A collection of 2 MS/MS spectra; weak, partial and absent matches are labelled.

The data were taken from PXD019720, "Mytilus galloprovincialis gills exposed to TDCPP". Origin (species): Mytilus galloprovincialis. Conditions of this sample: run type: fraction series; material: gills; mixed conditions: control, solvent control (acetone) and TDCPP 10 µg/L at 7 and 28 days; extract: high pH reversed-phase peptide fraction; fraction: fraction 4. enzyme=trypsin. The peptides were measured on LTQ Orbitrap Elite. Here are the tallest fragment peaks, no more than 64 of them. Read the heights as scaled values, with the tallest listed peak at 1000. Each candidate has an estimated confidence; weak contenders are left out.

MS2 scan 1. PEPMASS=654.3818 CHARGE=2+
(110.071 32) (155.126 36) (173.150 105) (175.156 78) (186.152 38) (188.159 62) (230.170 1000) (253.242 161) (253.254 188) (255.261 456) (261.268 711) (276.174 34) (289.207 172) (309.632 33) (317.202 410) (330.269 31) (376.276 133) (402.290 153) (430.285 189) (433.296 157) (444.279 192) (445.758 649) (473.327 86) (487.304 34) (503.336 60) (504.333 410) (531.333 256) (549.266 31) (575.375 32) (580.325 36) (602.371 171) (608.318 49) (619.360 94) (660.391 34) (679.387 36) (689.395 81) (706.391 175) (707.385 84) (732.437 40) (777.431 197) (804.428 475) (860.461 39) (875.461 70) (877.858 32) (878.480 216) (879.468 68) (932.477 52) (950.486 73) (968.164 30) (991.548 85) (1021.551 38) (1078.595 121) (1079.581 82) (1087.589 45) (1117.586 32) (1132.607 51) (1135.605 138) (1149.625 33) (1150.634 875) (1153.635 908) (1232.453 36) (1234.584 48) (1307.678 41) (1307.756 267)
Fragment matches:
y1 376.28
y2 433.30
y4 619.36
y5 706.39
b1 317.20
b4 602.37
b5 689.40
b7 875.46
b8 932.48
a1 289.21
precursor 1307.76
tag ion 230.17
Peptide: [TMT6plex]-SVSVSADGK[TMT6plex], long shot; or [TMT6plex]-STITGN[Deamidated]AGK[TMT6plex], long shot; or [TMT6plex]-STTIGN[Deamidated]AGK[TMT6plex], long shot
Observed mass: 1306.749 Da

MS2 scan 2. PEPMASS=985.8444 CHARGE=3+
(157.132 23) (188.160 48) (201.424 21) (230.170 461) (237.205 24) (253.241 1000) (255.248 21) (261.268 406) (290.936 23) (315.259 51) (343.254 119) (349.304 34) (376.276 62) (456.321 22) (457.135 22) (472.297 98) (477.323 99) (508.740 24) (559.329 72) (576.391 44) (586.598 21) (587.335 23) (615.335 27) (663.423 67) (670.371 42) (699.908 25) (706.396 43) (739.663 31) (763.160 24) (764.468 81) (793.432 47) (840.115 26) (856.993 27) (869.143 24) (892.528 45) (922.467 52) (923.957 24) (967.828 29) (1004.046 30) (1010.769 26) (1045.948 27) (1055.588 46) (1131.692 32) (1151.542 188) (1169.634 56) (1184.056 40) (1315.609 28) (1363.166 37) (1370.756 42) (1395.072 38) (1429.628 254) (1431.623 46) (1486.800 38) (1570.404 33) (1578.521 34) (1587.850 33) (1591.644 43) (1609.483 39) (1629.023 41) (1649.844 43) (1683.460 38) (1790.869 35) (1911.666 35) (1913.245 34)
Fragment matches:
y1 376.28
y2 477.32
y3 576.39
y4 663.42
y5 764.47
y6 892.53
y7 1055.59
y8 1169.63
b1 343.25
b2 472.30
b3 559.33
b4 706.40
b5 793.43
b6 922.47
b8 1151.54
b10 1429.63
a1 315.26
int(DK[TMT6plex]N) 587.34
tag ion 230.17
Peptide: [TMT6plex]-IESFSENDYDK[TMT6plex]NYQTSVTK[TMT6plex], likely
Observed mass: 2954.511 Da